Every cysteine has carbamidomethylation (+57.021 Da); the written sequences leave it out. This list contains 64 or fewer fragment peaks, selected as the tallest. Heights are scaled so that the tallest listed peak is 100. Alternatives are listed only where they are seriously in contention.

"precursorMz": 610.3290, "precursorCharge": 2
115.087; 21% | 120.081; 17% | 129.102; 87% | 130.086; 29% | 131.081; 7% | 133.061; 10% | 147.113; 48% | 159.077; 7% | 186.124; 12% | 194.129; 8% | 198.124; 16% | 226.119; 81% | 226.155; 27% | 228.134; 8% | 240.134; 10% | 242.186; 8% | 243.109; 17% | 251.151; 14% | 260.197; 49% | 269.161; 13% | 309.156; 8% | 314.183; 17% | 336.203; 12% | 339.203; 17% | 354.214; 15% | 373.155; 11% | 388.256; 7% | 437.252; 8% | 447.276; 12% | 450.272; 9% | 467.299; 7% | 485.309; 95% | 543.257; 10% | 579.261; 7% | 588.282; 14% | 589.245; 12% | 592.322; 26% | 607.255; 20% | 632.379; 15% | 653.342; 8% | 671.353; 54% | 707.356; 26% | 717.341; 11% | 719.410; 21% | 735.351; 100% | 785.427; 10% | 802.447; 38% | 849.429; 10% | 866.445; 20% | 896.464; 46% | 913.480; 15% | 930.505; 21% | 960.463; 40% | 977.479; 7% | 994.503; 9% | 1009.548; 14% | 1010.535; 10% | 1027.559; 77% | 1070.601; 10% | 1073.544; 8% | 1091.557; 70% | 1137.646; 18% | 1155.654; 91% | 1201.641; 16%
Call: KPQM[Oxidation]SFPQLK
Assignment confidence: 99%
Modified residues: oxidation on M4 | Calculated monoisotopic mass: 1218.6431 Da | Share of listed intensity explained: 67% | Bond coverage: 9 of 9 | From protein: Probable methylmalonate-semialdehyde/malonate-semialdehyde dehydrogenase [acylating], mitochondrial (alh-8, P52713) | Location: 514-523 | Protein's organism: Caenorhabditis elegans | Precursor neutral mass: 1218.643 Da
What each peak is: 147.11 [y1], 260.20 [y2], 388.26 [y3], 485.31 [y4], 632.38 [y5], 719.41 [y6], 866.45 [y7], 994.50 [y8], 1091.56 [y9], 226.16 [b2], 354.21 [b3], 588.28 [b5], 735.35 [b6], 960.46 [b8], 1073.54 [b9], 129.10 [y1-H2O], 130.09 [y1-NH3], 242.19 [y2-H2O], 467.30 [y4-H2O], 802.45 [y7-CH4SO], 930.51 [y8-CH4SO], 977.48 [y8-NH3], 1027.56 [y9-CH4SO], 336.20 [b3-H2O], 437.25 [b4-CH4SO], 671.35 [b6-CH4SO], 717.34 [b6-H2O], 896.46 [b8-CH4SO], 1009.55 [b9-CH4SO], 707.36 [a6], 339.20 [int(PQL)], 373.16 [int(PQM[Oxidation])], 607.26 [int(PQM[Oxidation]SF)], 120.08 [Imm-F]

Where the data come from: The origin of the sample is Caenorhabditis elegans. Sample details: strain: syp-4::ha(ie29); gfp::cosa-1(meIs8); genotype: HA-tagged SYP-4, GFP-tagged COSA-1; material: meiotic nuclei from germline; time: young adult (48 hours after L1); medium: peptone-enriched nematode growth medium with E. coli OP50; treatment: bait: anti-HA antibody (SYP-4::HA); extract: anti-HA immunoprecipitation, in-gel digestion. enzyme=chymotrypsin.